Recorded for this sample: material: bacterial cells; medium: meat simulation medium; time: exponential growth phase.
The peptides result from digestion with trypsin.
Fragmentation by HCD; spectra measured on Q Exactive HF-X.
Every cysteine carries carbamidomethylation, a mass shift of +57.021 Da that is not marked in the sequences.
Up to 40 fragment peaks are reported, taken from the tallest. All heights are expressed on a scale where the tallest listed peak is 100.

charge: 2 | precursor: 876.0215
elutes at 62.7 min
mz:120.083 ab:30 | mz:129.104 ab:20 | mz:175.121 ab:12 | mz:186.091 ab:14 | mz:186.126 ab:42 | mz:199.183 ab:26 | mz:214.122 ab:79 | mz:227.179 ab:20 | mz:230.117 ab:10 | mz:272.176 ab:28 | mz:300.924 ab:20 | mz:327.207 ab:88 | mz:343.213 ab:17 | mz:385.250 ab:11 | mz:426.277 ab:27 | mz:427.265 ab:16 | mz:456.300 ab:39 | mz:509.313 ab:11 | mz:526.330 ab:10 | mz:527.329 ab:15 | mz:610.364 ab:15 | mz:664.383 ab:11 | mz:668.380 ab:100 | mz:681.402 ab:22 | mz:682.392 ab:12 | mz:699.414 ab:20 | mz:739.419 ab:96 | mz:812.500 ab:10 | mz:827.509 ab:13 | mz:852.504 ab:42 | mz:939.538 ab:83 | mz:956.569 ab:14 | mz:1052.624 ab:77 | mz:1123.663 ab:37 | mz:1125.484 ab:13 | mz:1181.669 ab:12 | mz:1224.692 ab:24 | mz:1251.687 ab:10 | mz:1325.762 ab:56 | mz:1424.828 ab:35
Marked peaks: {"668.380": "y6", "739.419": "y7", "327.207": "b3", "939.538": "y9", "214.122": "b2", "1052.624": "y10", "1325.762": "y13", "186.126": "a2", "852.504": "y8", "456.300": "y4", "1123.663": "y11", "1424.828": "y14", "272.176": "y2", "426.277": "b4", "681.402": "b7-18", "699.414": "b7", "343.213": "y3", "610.364": "b6-18", "527.329": "b5", "175.121": "y1", "682.392": "b7-17", "509.313": "b5-18", "385.250": "internal ALSL", "812.500": "b8"}
Likeliest peptide: NVIVTTALSLAPDLAPR
Estimated probability: 0.99
Mods: none
Formula: C78H135N21O24
Cleavages seen: 14 of 16
Source protein: Homoserine kinase (thrB, A0AAW9K879)
Observed mass: 1750.028 Da